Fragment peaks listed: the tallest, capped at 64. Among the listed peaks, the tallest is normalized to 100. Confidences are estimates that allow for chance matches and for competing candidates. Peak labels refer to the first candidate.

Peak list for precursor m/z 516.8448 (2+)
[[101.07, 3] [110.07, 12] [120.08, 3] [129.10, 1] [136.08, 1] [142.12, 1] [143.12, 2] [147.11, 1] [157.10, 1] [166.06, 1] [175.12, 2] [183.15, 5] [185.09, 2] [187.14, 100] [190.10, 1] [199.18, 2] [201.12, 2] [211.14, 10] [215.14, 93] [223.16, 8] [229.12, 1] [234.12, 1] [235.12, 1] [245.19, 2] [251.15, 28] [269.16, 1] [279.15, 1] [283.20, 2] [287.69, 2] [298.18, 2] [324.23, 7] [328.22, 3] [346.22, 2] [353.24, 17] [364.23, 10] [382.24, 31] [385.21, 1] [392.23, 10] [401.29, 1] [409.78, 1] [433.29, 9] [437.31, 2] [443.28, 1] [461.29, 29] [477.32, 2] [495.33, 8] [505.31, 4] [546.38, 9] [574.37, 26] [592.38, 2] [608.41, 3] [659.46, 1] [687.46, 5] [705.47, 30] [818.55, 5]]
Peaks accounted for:
- 187.14: a(2)
- 215.14: b(2)
- 382.24: y(3)
- 705.47: y(6)
- 461.29: int(PLIH)
- 251.15: int(IH)
- 574.37: int(PLIHL)
- 353.24: y(6) 2+
- 110.07: imm H
- 211.14: int(IP)
- 364.23: y(3)-H2O
- 223.16: int(IH-CO)
- 495.33: y(4)
- 324.23: int(LIP)
- 183.15: int(IP-CO)
- 818.55: y(7)
- 608.41: y(5)
- 328.22: b(3)
- 245.19: y(2)
- 477.32: y(4)-H2O
- 437.31: int(LIPL)
- 409.78: y(7) 2+
Top candidate: TLIPLIHLL
Reliability: 99%
PTMs: none
Molecular formula: C51H89N11O11
Cleavages seen: 6 of 8
From protein: V-type proton ATPase subunit H (VMA13, P41807)
Location: 76-84
Measured neutral mass: 1031.675 Da
Specificity: one end was not made by the enzyme
Residues the ladder does not order: T1-L2

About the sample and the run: The sample derives from Saccharomyces cerevisiae. Yeast grown in YPD to OD600 1.0; bead-beater lysis; anti-FLAG or IgG bead pull-down of tagged bait; on-bead reduction, alkylation, trypsin digestion; C18 desalting; nanoLC (PepMap C18, 70 min gradient) on Q Exactive HF, DDA; Proteome Discoverer search with phosphosites. Sample details: material: affinity-purified protein complexes from cell lysate; medium: YPD rich medium; time: grown to OD600 1.0; extract: anti-FLAG or IgG bead affinity purification, on-bead trypsin digest. Proteins were cut into peptides with trypsin. Instrument: Q Exactive HF (fragmentation by HCD).